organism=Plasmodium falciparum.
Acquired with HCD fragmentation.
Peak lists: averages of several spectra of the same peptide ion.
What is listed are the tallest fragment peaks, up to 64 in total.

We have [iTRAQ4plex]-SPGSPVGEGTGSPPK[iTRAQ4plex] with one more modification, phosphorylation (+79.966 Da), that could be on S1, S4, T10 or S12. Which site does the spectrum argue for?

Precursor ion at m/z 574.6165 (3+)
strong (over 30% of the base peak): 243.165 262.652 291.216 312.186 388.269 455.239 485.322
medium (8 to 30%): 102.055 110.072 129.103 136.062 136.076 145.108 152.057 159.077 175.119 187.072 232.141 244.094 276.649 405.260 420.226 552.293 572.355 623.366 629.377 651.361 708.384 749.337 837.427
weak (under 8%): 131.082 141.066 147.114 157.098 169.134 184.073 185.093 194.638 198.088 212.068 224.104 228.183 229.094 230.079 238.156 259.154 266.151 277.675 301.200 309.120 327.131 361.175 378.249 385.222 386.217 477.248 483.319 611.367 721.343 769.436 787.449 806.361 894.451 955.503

Checked against b1 at 232.141 and b3 at 386.217: S4 fits, no fit for S1. Supporting ion data: b6 at 749.337, y7 at 787.449 and b7 at 806.361. Fit: S4, not T10. Looking at y4 at 572.355, y5 at 629.377 and b6 at 749.337, the match is with S4, not with S12. The position is S4, as in [iTRAQ4plex]-SPGS[Phospho]PVGEGTGSPPK[iTRAQ4plex].

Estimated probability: 99%
Interpreted peaks:
102.06	Imm-E
129.10	internal VG-CO
131.08	internal GT-CO
141.07	internal GT-H2O
145.11	cleaved tag
157.10	internal VG
159.08	internal GT
185.09	internal SP
187.07	internal GE
194.64	y2^2+
232.14	b1
243.17	y3^2+
244.09	internal GEG
277.68	y4-H2O^2+
291.22	y1
301.20	a2
385.22	y7-H2O^2+
386.22	b3
388.27	y2
455.24	b4-H3PO4
485.32	y3
552.29	b5-H3PO4
572.36	y4
611.37	y5-H2O
629.38	y5
651.36	b6-H3PO4
708.38	b7-H3PO4
721.34	a6
749.34	b6
769.44	y7-H2O
787.45	y7
806.36	b7
837.43	b8-H3PO4
894.45	b9-H3PO4
955.50	y9-H2O